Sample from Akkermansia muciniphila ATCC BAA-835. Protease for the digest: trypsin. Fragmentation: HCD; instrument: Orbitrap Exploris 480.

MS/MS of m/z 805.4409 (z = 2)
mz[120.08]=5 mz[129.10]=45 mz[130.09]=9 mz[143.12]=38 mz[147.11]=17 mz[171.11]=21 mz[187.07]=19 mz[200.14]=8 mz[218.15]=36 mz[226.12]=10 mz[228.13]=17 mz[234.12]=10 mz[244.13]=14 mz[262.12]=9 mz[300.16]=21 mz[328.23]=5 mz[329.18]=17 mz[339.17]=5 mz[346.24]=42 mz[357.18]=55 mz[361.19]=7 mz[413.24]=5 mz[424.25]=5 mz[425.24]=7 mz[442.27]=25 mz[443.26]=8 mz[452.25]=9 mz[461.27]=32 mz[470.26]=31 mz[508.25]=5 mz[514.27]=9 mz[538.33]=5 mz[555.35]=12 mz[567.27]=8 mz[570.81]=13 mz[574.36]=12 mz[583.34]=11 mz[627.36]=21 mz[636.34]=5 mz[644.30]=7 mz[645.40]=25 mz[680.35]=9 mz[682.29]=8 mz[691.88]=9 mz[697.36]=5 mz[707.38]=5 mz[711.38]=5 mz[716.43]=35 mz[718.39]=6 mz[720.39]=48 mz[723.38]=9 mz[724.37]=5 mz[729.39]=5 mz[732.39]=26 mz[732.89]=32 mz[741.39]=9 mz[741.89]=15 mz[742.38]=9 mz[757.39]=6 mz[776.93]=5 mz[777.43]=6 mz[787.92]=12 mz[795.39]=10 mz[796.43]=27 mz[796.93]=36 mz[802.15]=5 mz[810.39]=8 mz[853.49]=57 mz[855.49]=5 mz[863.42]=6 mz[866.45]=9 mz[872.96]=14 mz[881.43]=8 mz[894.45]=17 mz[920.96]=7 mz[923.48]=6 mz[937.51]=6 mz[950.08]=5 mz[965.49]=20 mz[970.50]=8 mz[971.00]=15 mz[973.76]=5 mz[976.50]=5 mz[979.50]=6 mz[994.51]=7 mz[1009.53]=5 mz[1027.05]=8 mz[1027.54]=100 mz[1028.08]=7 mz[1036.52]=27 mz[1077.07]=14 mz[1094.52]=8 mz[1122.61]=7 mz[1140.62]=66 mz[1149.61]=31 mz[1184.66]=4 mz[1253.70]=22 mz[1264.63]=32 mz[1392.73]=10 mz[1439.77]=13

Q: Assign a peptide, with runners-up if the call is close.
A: GIGEILC[Propionamide]HAAIDKAK
Assignment confidence: fairly high, 90%

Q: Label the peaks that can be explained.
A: y(1)+ = 147.11 | y(2)+ = 218.15 | y(3)+ = 346.24 | y(4)+ = 461.27 | y(5)+ = 574.36 | y(6)+ = 645.40 | y(7)+ = 716.43 | y(8)+ = 853.49 | y(9)+ = 1027.54 | y(9)++ = 514.27 | y(10)+ = 1140.62 | y(10)++ = 570.81 | y(11)+ = 1253.70 | y(11)++ = 627.36 | y(12)++ = 691.88 | y(13)+ = 1439.77 | y(13)++ = 720.39 | y(14)++ = 776.93 | b(2)+ = 171.11 | b(3)+ = 228.13 | b(4)+ = 357.18 | b(5)+ = 470.26 | b(6)+ = 583.34 | b(7)+ = 757.39 | b(8)+ = 894.45 | b(9)+ = 965.49 | b(10)+ = 1036.52 | b(11)+ = 1149.61 | b(12)+ = 1264.63 | b(13)+ = 1392.73 | b(14)++ = 732.39 | y(1)-H2O+ = 129.10 | y(1)-NH3+ = 130.09 | y(3)-H2O+ = 328.23 | y(4)-H2O+ = 443.26 | y(9)-H2O+ = 1009.53 | y(10)-H2O+ = 1122.61 | y(13)-H2O++ = 711.38 | b(4)-H2O+ = 339.17 | b(5)-H2O+ = 452.25 | b(14)-H2O++ = 723.38 | a(2)+ = 143.12 | a(3)+ = 200.14 | a(4)+ = 329.18 | a(5)+ = 442.27 | a(6)+ = 555.35 | a(7)+ = 729.39 | precursor-H2O++ = 796.43 | precursor-NH3++ = 796.93 | internal-GE = 187.07 | internal-DK = 244.13 | internal-IGE = 300.16 | internal-IGEI = 413.24 | b(14)++ isotope = 732.89 | y(14)++ isotope = 777.43

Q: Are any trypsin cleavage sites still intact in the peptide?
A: 1 in total, after K13.

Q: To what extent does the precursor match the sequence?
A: The deviation from the calculated m/z of 805.4402 is +0.9 ppm.

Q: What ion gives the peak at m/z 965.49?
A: The signal at m/z 965.49 is annotated b(9)+: the first 9 residues (GIGEILCHA), charge 1+.